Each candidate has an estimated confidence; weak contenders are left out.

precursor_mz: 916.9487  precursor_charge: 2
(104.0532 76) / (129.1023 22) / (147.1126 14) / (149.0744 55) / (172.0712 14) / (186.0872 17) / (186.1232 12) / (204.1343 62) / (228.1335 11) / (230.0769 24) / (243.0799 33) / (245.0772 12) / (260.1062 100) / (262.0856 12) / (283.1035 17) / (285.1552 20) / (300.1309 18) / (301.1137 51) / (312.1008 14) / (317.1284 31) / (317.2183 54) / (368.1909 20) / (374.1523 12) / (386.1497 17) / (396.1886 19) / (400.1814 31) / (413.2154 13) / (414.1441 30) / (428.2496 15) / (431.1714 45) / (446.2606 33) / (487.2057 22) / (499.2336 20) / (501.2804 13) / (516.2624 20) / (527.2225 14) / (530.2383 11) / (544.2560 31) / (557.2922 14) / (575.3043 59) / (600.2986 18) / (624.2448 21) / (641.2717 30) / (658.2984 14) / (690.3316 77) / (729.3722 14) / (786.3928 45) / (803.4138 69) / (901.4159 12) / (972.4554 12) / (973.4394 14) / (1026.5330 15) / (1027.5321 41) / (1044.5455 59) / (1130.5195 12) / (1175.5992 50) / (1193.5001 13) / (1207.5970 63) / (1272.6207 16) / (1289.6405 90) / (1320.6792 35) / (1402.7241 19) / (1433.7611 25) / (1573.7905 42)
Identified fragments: 147.1126: y1 +K | 204.1343: y2 +G | 317.2183: y3 +L | 446.2606: y4 +E | 575.3043: y5 +E | 690.3316: y6 +D | 803.4138: y7 +L | 1175.5992: y10 +MQL | 1289.6405: y11 +N | 1402.7241: y12 +I | 1573.7905: y14 +GN | 260.1062: b2 +MQ | 317.1284: b3 +G | 431.1714: b4 +N | 544.2560: b5 +I | 658.2984: b6 +N | 129.1023: y1-H2O | 186.1232: y2-H2O | 428.2496: y4-H2O | 557.2922: y5-H2O | 786.3928: y7-NH3 | 1027.5321: y9-NH3 | 1272.6207: y11-NH3 | 243.0799: b2-NH3 | 414.1441: b4-NH3 | 527.2225: b5-NH3 | 641.2717: b6-NH3 | 516.2624: a5 | 172.0712: int GN | 186.0872: int QG | 228.1335: int NI | 245.0772: int DE | 285.1552: int GNI | 300.1309: int QGN | 374.1523: int NMQ | 413.2154: int QGNI | 487.2057: int LDEE | 104.0532: imm(M)
Call: MQGNINMQLLDEELGK (confidence 99%)
Mods: none
Chemical formula: C76H129N21O27S2
Calculated monoisotopic mass: 1831.8808 Da
Share of listed intensity explained: 68%
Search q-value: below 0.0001
Source protein: Uncharacterized protein (HCBAA847_0965, A0AAI8QGZ6)
Protein's organism: Helicobacter cinaedi
Observed mass: 1831.883 Da

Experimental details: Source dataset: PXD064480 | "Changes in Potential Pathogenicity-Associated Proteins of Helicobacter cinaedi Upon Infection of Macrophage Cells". The biological source of the sample is Helicobacter cinaedi CCUG 18818 = ATCC BAA-847. Bacterial cells lysed in SDS/urea, reduced with DTT, alkylated with iodoacetamide, trypsin digested, StageTip desalted; nanoLC on 50 cm C18 column, Q Exactive HF-X DDA top-15 HCD; Mascot and X! Tandem search. The sample was digested using trypsin.